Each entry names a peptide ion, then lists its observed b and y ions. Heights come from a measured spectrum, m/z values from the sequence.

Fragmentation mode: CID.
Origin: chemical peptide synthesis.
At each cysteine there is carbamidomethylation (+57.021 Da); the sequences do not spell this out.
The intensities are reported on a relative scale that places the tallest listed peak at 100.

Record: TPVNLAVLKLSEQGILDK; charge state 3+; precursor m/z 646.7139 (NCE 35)
199.108=3.3% (b2); 262.140=5.4% (y2); 298.176=8.0% (b3); 337.198=0.6% (y6 2+); 375.224=7.9% (y3); 401.719=0.9% (y7 2+); 412.219=5.3% (b4); 445.235=1.0% (y8 2+)
468.797=1.8% (b9 2+); 488.308=3.2% (y4); 501.777=6.8% (y9 2+); 525.303=15.5% (b5); 525.340=15.5% (b10 2+); 545.329=9.9% (y5); 565.824=11.5% (y10 2+); 568.856=3.8% (b11 2+)
596.340=6.3% (b6); 622.366=12.8% (y11 2+); 633.377=5.5% (b12 2+); 671.901=20.2% (y12 2+); 673.388=15.2% (y6); 695.409=10.4% (b7); 697.406=2.0% (b13 2+); 707.419=67.8% (y13 2+)
725.917=5.6% (b14 2+); 763.961=33.9% (y14 2+); 782.459=3.7% (b15 2+); 802.430=13.1% (y7); 808.493=10.3% (b8); 820.983=100.0% (y15 2+); 839.001=2.5% (b16 2+); 870.517=95.1% (y16 2+)
889.463=33.0% (y8); 896.514=7.7% (b17 2+); 919.043=19.4% (y17 2+); 936.588=4.3% (b9); 1002.547=23.0% (y9); 1049.672=1.8% (b10); 1130.642=3.5% (y10); 1136.704=0.9% (b11)
1243.726=2.3% (y11); 1265.746=0.6% (b12); 1342.794=0.4% (y12); 1413.831=0.5% (y13); 1450.826=0.1% (b14); 1563.911=0.1% (b15)

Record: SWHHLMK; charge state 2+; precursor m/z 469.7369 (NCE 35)
147.113=8.0% (y1); 274.119=27.2% (b2); 278.153=12.9% (y2); 331.164=2.3% (b5 2+); 333.181=55.2% (y5 2+); 391.237=11.7% (y3); 396.684=8.0% (b6 2+); 411.178=19.0% (b3)
426.221=14.6% (y6 2+); 528.296=41.6% (y4); 548.236=10.6% (b4); 661.320=28.7% (b5); 665.355=100.0% (y5); 792.361=49.7% (b6); 851.435=0.7% (y6)

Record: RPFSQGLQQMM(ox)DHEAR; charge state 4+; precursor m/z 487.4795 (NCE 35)
171.424=0.5% (y4 3+); 175.119=0.4% (y1); 188.103=0.1% (y3 2+); 201.118=0.5% (b3 2+); 246.156=1.0% (y2); 254.161=9.8% (b2); 256.632=0.6% (y4 2+); 302.458=0.1% (y7 3+)
308.664=3.8% (b5 2+); 314.146=0.5% (y5 2+); 337.174=9.4% (b6 2+); 345.145=1.9% (y8 3+); 375.199=0.4% (y3); 387.831=13.0% (y9 3+); 393.716=52.3% (b7 2+); 401.230=4.7% (b3)
425.525=13.9% (y10 3+); 444.533=16.2% (y11 3+); 453.184=7.6% (y7 2+); 457.746=21.6% (b8 2+); 512.258=0.8% (y4); 516.229=1.8% (y13 3+); 517.213=28.6% (y8 2+); 521.775=3.2% (b9 2+)
524.906=0.5% (b13 3+); 565.252=10.7% (y14 3+); 567.921=0.5% (b14 3+); 581.242=100.0% (y9 2+); 587.295=0.4% (b10 2+); 597.603=0.1% (y15 3+); 616.320=6.7% (b5); 627.284=0.3% (y5)
637.784=8.9% (y10 2+); 660.813=1.7% (b11 2+); 666.295=41.1% (y11 2+); 673.342=13.4% (b6); 718.326=0.3% (b12 2+); 730.324=2.0% (y12 2+); 773.840=0.3% (y13 2+); 774.320=0.6% (y6)
786.426=3.3% (b7); 847.375=0.1% (y14 2+); 851.377=0.1% (b14 2+); 905.360=0.1% (y7); 914.484=0.2% (b8); 1042.543=0.1% (b9)

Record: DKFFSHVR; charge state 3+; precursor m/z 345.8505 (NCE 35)
175.119=14.5% (y1); 196.102=0.6% (b3 2+); 206.127=22.2% (y3 2+); 244.129=6.9% (b2); 249.643=13.9% (y4 2+); 274.187=36.3% (y2); 313.153=5.5% (b5 2+); 323.177=38.1% (y5 2+)
381.682=7.0% (b6 2+); 391.198=5.0% (b3); 396.711=100.0% (y6 2+); 411.246=24.4% (y3); 431.216=3.6% (b7 2+); 460.759=9.3% (y7 2+); 498.278=37.7% (y4); 538.266=2.9% (b4)
625.298=1.7% (b5); 645.347=4.6% (y5); 762.357=0.1% (b6); 792.415=0.1% (y6)

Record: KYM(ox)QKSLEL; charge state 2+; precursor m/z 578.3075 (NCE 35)
261.145=11.2% (y2); 284.133=0.3% (b4 2+); 292.166=10.7% (b2); 295.181=1.2% (y5 2+); 348.181=1.3% (b5 2+); 359.211=1.6% (y6 2+); 374.229=9.1% (y3); 391.697=2.9% (b6 2+)
432.728=1.6% (y7 2+); 439.201=29.7% (b3); 448.239=26.2% (b7 2+); 461.261=5.1% (y4); 512.760=100.0% (b8 2+); 514.260=8.3% (y8 2+); 567.260=18.8% (b4); 589.356=12.3% (y5)
695.354=44.0% (b5); 717.414=12.7% (y6); 782.387=10.9% (b6); 864.450=24.6% (y7); 895.471=45.0% (b7); 1024.513=3.2% (b8); 1027.513=51.4% (y8)

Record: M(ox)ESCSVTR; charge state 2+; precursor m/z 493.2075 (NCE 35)
175.119=17.1% (y1); 276.167=35.2% (y2); 277.085=39.0% (b2); 311.652=2.3% (y5 2+); 355.169=4.7% (y6 2+); 364.117=19.0% (b3); 375.235=13.6% (y3); 419.690=3.9% (y7 2+)
462.267=49.9% (y4); 524.148=11.0% (b4); 611.180=9.6% (b5); 622.298=46.0% (y5); 709.330=100.0% (y6); 710.248=38.5% (b6); 811.296=3.6% (b7); 838.372=7.5% (y7)

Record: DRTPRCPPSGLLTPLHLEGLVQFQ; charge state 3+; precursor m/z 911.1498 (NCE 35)
272.135=0.3% (b2); 294.145=6.1% (y2); 313.672=0.7% (b5 2+); 373.183=0.8% (b3); 393.687=1.6% (b6 2+); 422.203=4.0% (y3); 442.214=0.3% (b7 2+); 470.236=0.5% (b4)
521.272=2.5% (y4); 534.256=1.2% (b9 2+); 562.767=1.3% (b10 2+); 592.327=0.8% (y10 2+); 619.309=5.9% (b11 2+); 626.337=1.3% (b5); 634.356=1.1% (y5); 675.851=11.4% (b12 2+)
691.377=4.2% (y6); 726.375=47.6% (b13 2+); 747.919=1.1% (y13 2+); 786.368=1.3% (b6); 804.461=6.8% (y14 2+); 820.420=6.4% (y7); 831.443=33.7% (b15 2+); 832.972=6.6% (y15 2+)
876.488=2.5% (y16 2+); 883.420=5.4% (b7); 899.973=11.8% (b16 2+); 933.504=5.5% (y8); 956.515=27.4% (b17 2+); 973.541=2.0% (y18 2+); 980.473=0.7% (b8); 1021.036=40.0% (b18 2+)
1049.547=11.8% (b19 2+); 1053.556=2.3% (y19 2+); 1067.505=1.0% (b9); 1070.563=8.0% (y9); 1106.089=39.8% (b20 2+); 1124.527=0.9% (b10); 1131.607=0.9% (y20 2+); 1155.623=100.0% (b21 2+)
1180.133=1.3% (y21 2+); 1183.647=1.2% (y10); 1219.652=77.4% (b22 2+); 1230.657=2.5% (y22 2+); 1237.611=1.4% (b11); 1280.700=18.1% (y11); 1293.187=38.9% (b23 2+); 1308.708=0.4% (y23 2+)
1350.695=0.7% (b12); 1381.747=5.3% (y12); 1451.742=0.1% (b13); 1494.832=1.3% (y13); 1548.795=0.2% (b14); 1607.916=0.3% (y14); 1661.879=0.1% (b15); 1664.937=0.3% (y15)
1849.022=0.1% (y17); 1912.022=0.1% (b17); 1946.075=0.4% (y18)

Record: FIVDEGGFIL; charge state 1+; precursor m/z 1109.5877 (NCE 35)
360.228=0.2% (b3); 392.254=0.5% (y3); 449.276=0.7% (y4); 475.255=3.6% (b4); 506.297=3.7% (y5); 604.298=5.6% (b5); 635.340=7.2% (y6); 661.319=2.0% (b6)
718.341=13.0% (b7); 750.367=17.4% (y7); 849.435=27.1% (y8); 865.409=41.7% (b8); 962.519=1.1% (y9); 978.493=100.0% (b9)

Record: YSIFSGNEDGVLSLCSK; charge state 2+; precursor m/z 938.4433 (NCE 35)
364.187=3.9% (b3); 394.175=31.8% (y3); 432.236=0.4% (y8 2+); 507.260=27.8% (y4); 511.255=6.5% (b4); 554.271=0.5% (y10 2+); 594.292=100.0% (y5); 598.287=3.3% (b5)
611.293=0.5% (y11 2+); 639.803=1.5% (y12 2+); 655.309=2.4% (b6); 683.319=4.4% (y13 2+); 707.376=93.0% (y6); 756.854=43.4% (y14 2+); 769.352=6.7% (b7); 806.444=11.0% (y7)
813.396=32.0% (y15 2+); 856.912=4.1% (y16 2+); 863.466=48.4% (y8); 898.394=10.6% (b8); 978.492=43.7% (y9); 1013.421=16.5% (b9); 1070.443=1.6% (b10); 1107.535=22.4% (y10)
1169.511=21.4% (b11); 1221.578=21.4% (y11); 1278.599=54.2% (y12); 1282.595=25.8% (b12); 1365.631=70.9% (y13); 1369.627=7.6% (b13); 1482.711=7.7% (b14); 1512.700=24.5% (y14)
1625.784=3.4% (y15); 1642.742=5.2% (b15); 1712.816=1.2% (y16); 1729.774=1.8% (b16)

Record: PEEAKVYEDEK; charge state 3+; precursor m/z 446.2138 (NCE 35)
147.113=1.9% (y1); 227.103=9.7% (b2); 260.616=0.2% (y4 2+); 276.155=55.3% (y2); 278.142=1.2% (b5 2+); 327.676=4.8% (b6 2+); 342.148=1.6% (y5 2+); 356.145=8.2% (b3)
391.682=8.9% (y6 2+); 409.208=2.8% (b7 2+); 427.182=9.4% (b4); 473.729=2.1% (b8 2+); 491.248=4.5% (y8 2+); 520.225=8.0% (y4); 531.243=100.0% (b9 2+); 555.277=20.4% (b5)
555.769=20.4% (y9 2+); 595.764=6.0% (b10 2+); 620.291=16.0% (y10 2+); 654.346=3.4% (b6); 683.288=16.6% (y5); 782.357=3.3% (y6); 817.409=2.7% (b7); 910.452=0.2% (y7)
946.452=0.9% (b8); 1061.479=0.1% (b9)

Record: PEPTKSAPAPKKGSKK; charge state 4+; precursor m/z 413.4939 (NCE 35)
138.108=0.1% (y2 2+); 147.113=3.3% (y1); 183.124=0.3% (y5 3+); 210.134=0.3% (y4 2+); 227.103=23.1% (b2); 258.173=0.4% (y7 3+); 274.182=5.3% (y5 2+); 275.208=0.8% (y2)
277.153=3.9% (b5 2+); 314.203=12.2% (y9 3+); 320.669=2.2% (b6 2+); 324.155=1.4% (b3); 337.882=2.0% (y10 3+); 338.229=2.0% (y6 2+); 356.187=6.7% (b7 2+); 362.240=1.4% (y3)
366.893=4.6% (y11 3+); 368.873=2.9% (b11 3+); 386.756=6.2% (y7 2+); 404.714=64.5% (b8 2+); 419.261=3.7% (y4); 422.274=1.4% (y8 2+); 425.203=4.3% (b4); 430.579=0.8% (b13 3+)
440.232=4.0% (b9 2+); 443.273=2.4% (y13 3+); 459.589=3.4% (b14 3+); 470.801=43.7% (y9 2+); 475.624=100.0% (y14 3+); 488.759=2.9% (b10 2+); 502.288=39.7% (b15 3+); 506.319=15.9% (y10 2+)
547.356=3.8% (y5); 549.835=20.6% (y11 2+); 553.298=13.4% (b5); 613.883=4.2% (y12 2+); 616.854=0.1% (b12 2+); 640.330=9.2% (b6); 645.364=0.3% (b13 2+); 664.406=1.3% (y13 2+)
675.451=0.5% (y6); 711.367=1.3% (b7); 772.504=1.7% (y7); 777.454=0.1% (y15 2+); 808.420=0.3% (b8); 843.541=0.2% (y8); 879.457=1.2% (b9); 940.594=0.2% (y9)

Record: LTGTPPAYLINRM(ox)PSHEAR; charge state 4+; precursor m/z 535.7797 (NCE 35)
171.424=0.3% (y4 3+); 175.119=0.8% (y1); 188.103=2.8% (y3 2+); 215.139=58.6% (b2); 246.156=5.8% (y2); 256.632=1.1% (y4 2+); 272.160=2.0% (b3); 333.831=0.3% (y8 3+)
348.675=1.0% (y6 2+); 373.208=31.3% (b4); 375.199=2.9% (y3); 409.540=5.0% (y10 3+); 422.193=0.8% (y7 2+); 447.235=10.0% (y11 3+); 470.261=2.0% (b5); 501.589=7.6% (y12 3+)
557.619=31.6% (y14 3+); 567.314=1.0% (b6); 589.307=2.8% (b16 3+); 599.290=1.4% (y5); 613.807=19.3% (y10 2+); 623.653=45.7% (y16 3+); 632.321=3.5% (b17 3+); 638.351=9.3% (b7)
649.367=1.4% (b12 2+); 656.000=1.1% (b18 3+); 670.349=100.0% (y11 2+); 676.342=87.5% (y18 3+); 696.342=2.9% (y6); 751.880=7.2% (y12 2+); 771.411=0.3% (b14 2+); 787.399=3.9% (y13 2+)
801.414=2.5% (b8); 814.927=0.3% (b15 2+); 835.925=33.4% (y14 2+); 883.456=0.2% (b16 2+); 884.452=58.9% (y15 2+); 914.498=1.2% (b9); 999.479=0.1% (y8)

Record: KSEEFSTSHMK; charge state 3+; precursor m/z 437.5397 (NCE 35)
147.113=4.7% (y1); 173.092=0.3% (b3 2+); 208.110=2.1% (y3 2+); 216.134=1.8% (b2); 237.613=0.3% (b4 2+); 251.626=4.3% (y4 2+); 278.153=13.2% (y2); 302.150=17.5% (y5 2+)
311.148=1.8% (b5 2+); 345.666=19.5% (y6 2+); 354.664=7.1% (b6 2+); 405.187=2.8% (b7 2+); 415.212=13.7% (y3); 474.219=35.0% (b4); 483.721=4.3% (y8 2+); 502.244=34.9% (y4)
517.233=17.5% (b9 2+); 548.242=11.6% (y9 2+); 582.753=25.5% (b10 2+); 591.758=100.0% (y10 2+); 603.292=47.2% (y5); 621.288=23.3% (b5); 690.324=33.7% (y6); 708.320=6.0% (b6)
809.368=1.0% (b7); 837.392=4.2% (y7); 896.400=1.3% (b8); 966.435=2.2% (y8); 1033.458=0.5% (b9); 1095.478=0.1% (y9)